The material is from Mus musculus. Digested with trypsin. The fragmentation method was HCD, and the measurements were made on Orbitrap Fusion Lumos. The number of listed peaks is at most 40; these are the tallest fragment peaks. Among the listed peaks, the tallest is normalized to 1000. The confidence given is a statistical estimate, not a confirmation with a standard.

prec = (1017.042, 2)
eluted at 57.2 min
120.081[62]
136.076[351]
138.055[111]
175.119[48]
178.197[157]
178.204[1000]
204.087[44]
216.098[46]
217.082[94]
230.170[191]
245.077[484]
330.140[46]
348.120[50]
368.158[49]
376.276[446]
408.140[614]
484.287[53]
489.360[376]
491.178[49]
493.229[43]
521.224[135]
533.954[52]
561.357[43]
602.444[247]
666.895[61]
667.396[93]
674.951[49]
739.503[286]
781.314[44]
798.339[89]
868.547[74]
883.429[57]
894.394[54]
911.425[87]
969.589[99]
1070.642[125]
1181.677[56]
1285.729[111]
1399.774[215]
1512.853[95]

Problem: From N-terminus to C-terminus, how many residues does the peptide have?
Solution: Number of residues: 15.

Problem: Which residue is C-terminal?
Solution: Lysine (K).

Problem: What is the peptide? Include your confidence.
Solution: DEYLINSQTTEHIIK[TMT6plex], 99%

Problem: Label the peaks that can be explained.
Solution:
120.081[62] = none
136.076[351] = imm. Y
138.055[111] = none
175.119[48] = none
178.197[157] = none
178.204[1000] = none
204.087[44] = none
216.098[46] = SQ internal
217.082[94] = a(2)
230.170[191] = intact tag
245.077[484] = b(2)
330.140[46] = NSQ internal
348.120[50] = none
368.158[49] = TEH internal
376.276[446] = y(1)
408.140[614] = b(3)
484.287[53] = none
489.360[376] = y(2)
491.178[49] = none
493.229[43] = a(4)
521.224[135] = b(4)
533.954[52] = none
561.357[43] = none
602.444[247] = y(3)
666.895[61] = none
667.396[93] = none
674.951[49] = none
739.503[286] = y(4)
781.314[44] = none
798.339[89] = none
868.547[74] = y(5)
883.429[57] = none
894.394[54] = none
911.425[87] = none
969.589[99] = y(6)
1070.642[125] = y(7)
1181.677[56] = y(8)-NH3
1285.729[111] = y(9)
1399.774[215] = y(10)
1512.853[95] = y(11)

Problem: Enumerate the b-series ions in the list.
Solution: b2, b3 and b4.